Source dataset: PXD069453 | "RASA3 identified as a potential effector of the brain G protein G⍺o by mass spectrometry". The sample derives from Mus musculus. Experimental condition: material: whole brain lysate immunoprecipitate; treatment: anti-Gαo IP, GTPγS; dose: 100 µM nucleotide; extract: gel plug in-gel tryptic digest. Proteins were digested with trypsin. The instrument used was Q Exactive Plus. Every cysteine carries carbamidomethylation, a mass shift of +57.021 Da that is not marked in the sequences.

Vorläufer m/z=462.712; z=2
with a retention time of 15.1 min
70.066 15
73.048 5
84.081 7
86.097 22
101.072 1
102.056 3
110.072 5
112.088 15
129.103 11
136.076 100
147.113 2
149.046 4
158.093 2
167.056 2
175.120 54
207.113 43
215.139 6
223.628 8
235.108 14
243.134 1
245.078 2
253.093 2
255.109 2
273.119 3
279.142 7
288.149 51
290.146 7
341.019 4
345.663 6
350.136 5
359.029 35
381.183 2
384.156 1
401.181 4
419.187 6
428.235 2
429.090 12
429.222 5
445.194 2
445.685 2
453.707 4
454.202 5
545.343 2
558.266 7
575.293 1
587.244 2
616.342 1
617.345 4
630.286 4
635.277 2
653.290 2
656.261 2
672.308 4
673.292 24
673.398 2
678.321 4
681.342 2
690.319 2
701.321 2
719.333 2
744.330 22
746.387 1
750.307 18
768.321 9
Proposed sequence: YADERDR
Match probability: 0.99
Theoretical neutral mass: 923.4097 Da; Intensity explained: 68%; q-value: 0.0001; From protein: Myosin-11 (Myh11, O08638); Taxon: Mus musculus; Neutral mass: 923.409 Da; Order not shown by the fragments: E4-R5
Assignments: immonium E at 102.056, immonium R-NH3 at 112.088, immonium Y at 136.076, y(1)-NH3 at 158.093, y(1) at 175.120, a(2) at 207.113, b(2) at 235.108, internal DE at 245.078, y(2)-NH3 at 273.119, y(4)-H2O++ at 279.142, y(4)++ at 288.149, y(2) at 290.146, y(5)++ at 345.663, b(3) at 350.136, y(6)++ at 381.183, internal DER at 401.181, y(3)-H2O at 428.235, y(3)-NH3 at 429.222, precursor-H2O++ at 453.707, precursor-NH3++ at 454.202, y(4)-NH3 at 558.266, y(4) at 575.293, b(5) at 635.277, y(5)-H2O at 672.308, y(5)-NH3 at 673.292, y(5) at 690.319, y(6)-NH3 at 744.330, b(6) at 750.307